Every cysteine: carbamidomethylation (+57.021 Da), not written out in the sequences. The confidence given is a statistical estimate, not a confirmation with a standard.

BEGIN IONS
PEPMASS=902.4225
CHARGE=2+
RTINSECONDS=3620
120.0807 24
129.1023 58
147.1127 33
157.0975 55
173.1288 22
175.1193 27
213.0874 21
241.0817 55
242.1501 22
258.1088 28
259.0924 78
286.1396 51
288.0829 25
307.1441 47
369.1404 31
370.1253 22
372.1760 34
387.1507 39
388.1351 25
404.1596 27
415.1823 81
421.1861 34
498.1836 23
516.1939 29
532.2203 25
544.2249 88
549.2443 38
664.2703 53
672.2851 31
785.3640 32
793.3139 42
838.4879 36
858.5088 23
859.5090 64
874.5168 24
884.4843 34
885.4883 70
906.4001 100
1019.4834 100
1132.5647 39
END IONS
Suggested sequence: [Carbamyl]-LEEEQIILEDQNCK [99%]
PTMs: carbamylation on the N-terminus
Formula: C74H122N20O30S
Calculated monoisotopic mass: 1802.8356 Da
Explained intensity: 75%
Bond coverage: 13 of 13
Protein: Myosin-9 (MYH9, P35579)
Protein's organism: Homo sapiens
Neutral mass: 1802.830 Da
Fragment matches: y1 at 147.1127 | y2 at 307.1441 | y3 at 421.1861 | y4 at 549.2443 | y5 at 664.2703 | y6 at 793.3139 | y7 at 906.4001 | y8 at 1019.4834 | y9 at 1132.5647 | b1 at 157.0975 | b2 at 286.1396 | b3 at 415.1823 | b4 at 544.2249 | b5 at 672.2851 | b6 at 785.3640 | y3-NH3 at 404.1596 | y4-NH3 at 532.2203 | a1 at 129.1023 | EE-H2O internal at 241.0817 | QI internal at 242.1501 | EQ internal at 258.1088 | EE internal at 259.0924 | EEQ-H2O internal at 369.1404 | EEE-H2O internal at 370.1253 | EEQ internal at 387.1507 | EEE internal at 388.1351 | EEEQ internal at 516.1939

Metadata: The sample was taken from Homo sapiens. Sample conditions: clinical group: histologically normal; time: adult; material: CD4+ T cells; extract: basic reversed-phase peptide fractionation; method: basic reversed-phase fractionation, LTQ Orbitrap Elite; fraction: 08. Cleaved with trypsin. Fragment ions were generated by HCD.